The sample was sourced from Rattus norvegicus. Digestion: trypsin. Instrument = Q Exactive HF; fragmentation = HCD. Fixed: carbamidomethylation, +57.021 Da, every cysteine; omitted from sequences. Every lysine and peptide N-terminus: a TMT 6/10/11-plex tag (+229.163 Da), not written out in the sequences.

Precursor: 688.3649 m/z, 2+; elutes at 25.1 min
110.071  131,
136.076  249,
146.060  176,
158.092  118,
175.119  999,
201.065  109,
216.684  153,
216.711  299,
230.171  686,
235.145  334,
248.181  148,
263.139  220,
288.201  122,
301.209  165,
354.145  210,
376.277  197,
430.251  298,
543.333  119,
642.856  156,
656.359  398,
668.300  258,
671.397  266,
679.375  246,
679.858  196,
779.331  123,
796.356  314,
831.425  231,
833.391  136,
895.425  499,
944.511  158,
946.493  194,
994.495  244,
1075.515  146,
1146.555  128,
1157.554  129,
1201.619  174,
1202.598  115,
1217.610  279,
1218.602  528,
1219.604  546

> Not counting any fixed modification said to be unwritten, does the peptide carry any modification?
The answer is no.

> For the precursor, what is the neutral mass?
1374.715 Da, where the mass equals 2 times (m/z − 1.00728).

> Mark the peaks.
175.119 -> y1 +R; 833.391 -> y6; 946.493 -> y7 +I; 1075.515 -> y8 +E; 301.209 -> b1 +A; 430.251 -> b2 +E; 543.333 -> b3 +I; 671.397 -> b4 +Q; 831.425 -> b5 +C; 944.511 -> b6 +L; 1201.619 -> b8 +QE; 158.092 -> y1-NH3; 679.858 -> parent-NH3 2+; 230.171 -> cleaved tag

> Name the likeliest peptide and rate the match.
#1 AEIQCLQER [0.99]

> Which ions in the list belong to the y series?
y1, y6, y7 and y8.

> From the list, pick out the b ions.
b1, b2, b3, b4, b5, b6 and b8.

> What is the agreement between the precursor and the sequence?
We calculate m/z 688.3637, so the error is +1.7 ppm.

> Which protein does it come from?
A-kinase anchoring protein 9 (Akap9, A0A0G2K548), residues 1317 to 1325 (other genes whose proteins hold it: 1).